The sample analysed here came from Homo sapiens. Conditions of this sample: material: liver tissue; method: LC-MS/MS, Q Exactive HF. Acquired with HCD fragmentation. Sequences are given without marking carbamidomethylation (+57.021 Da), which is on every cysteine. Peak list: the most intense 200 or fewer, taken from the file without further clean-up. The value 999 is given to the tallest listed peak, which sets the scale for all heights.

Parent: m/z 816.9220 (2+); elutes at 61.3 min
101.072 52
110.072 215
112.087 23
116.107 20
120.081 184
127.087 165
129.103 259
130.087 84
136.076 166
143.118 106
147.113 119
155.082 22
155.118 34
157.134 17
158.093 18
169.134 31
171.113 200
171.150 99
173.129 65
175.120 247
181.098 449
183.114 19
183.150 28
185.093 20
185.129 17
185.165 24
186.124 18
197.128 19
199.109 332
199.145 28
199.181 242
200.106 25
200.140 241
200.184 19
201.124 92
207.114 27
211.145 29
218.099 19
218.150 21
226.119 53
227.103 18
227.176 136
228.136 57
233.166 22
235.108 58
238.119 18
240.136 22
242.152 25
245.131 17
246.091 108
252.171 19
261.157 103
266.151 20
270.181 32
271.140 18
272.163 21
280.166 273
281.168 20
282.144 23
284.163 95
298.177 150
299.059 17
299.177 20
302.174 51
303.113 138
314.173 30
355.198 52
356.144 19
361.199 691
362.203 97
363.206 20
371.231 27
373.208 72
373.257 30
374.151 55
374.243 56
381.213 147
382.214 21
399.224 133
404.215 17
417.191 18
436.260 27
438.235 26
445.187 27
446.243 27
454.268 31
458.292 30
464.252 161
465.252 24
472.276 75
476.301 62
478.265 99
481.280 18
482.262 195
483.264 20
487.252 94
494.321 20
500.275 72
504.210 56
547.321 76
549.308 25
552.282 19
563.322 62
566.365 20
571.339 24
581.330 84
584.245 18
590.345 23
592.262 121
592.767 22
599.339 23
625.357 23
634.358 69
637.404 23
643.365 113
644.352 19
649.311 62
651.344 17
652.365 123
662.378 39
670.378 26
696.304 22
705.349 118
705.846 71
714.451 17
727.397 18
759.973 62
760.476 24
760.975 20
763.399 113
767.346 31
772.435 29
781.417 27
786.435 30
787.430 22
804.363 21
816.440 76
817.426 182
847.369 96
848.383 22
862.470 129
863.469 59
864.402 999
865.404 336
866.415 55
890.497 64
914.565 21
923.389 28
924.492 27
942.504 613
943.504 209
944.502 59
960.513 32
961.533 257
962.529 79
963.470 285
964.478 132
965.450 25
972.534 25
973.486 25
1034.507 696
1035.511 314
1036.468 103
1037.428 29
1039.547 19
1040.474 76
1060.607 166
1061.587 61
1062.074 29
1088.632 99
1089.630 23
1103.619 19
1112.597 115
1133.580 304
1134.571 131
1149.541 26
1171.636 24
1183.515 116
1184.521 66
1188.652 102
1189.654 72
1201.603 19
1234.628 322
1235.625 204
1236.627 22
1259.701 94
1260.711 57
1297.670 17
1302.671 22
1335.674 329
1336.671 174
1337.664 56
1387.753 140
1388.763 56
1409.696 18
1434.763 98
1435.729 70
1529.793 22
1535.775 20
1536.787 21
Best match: PTVTTVAVPAGYDWR
Est. probability: 0.99
Monoisotopic mass: 1631.8308 Da
Mass error: -0.8 ppm
Explained intensity: 48%
Bonds covered: 10 of 14
From protein: Alanine--glyoxylate aminotransferase (AGXT, P21549)
Organism: Homo sapiens
Observed mass: 1631.829 Da
Assigned peaks:
imm(R-NH3) 112.09
imm(Y) 136.08
y1-NH3 158.09
int(VP-CO) 169.13
a2 171.11
int(TV-CO) 173.13
y1 175.12
b2-H2O 181.10
int(TV-H2O) 183.11
int(VP) 197.13
b2 199.11
int(TV) 201.12
int(PAG) 226.12
a3 270.18
int(TVA) 272.16
b3-H2O 280.17
b3-H2O iso1 281.17
int(TVT-H2O) 284.16
b3 298.18
int(TVT) 302.17
y2 361.20
y2 iso1 362.20
y2 iso2 363.21
a4 371.23
int(TTVA) 373.21
b4-H2O 381.21
b4-H2O iso1 382.21
b4 399.22
a5 472.28
b5-H2O 482.26
b5-H2O iso1 483.26
b5 500.28
int(PAGYD) 504.21
b6-H2O 581.33
b6 599.34
b7-H2O 652.37
b7 670.38
y6 767.35
y7-NH3 847.37
y7 864.40
y7 iso1 865.40
y8 963.47
y8 iso1 964.48
y9 1034.51
y9 iso1 1035.51
y10 1133.58
y11 1234.63
y11 iso1 1235.63
y11 iso2 1236.63
y12 1335.67
y12 iso1 1336.67
y12 iso2 1337.66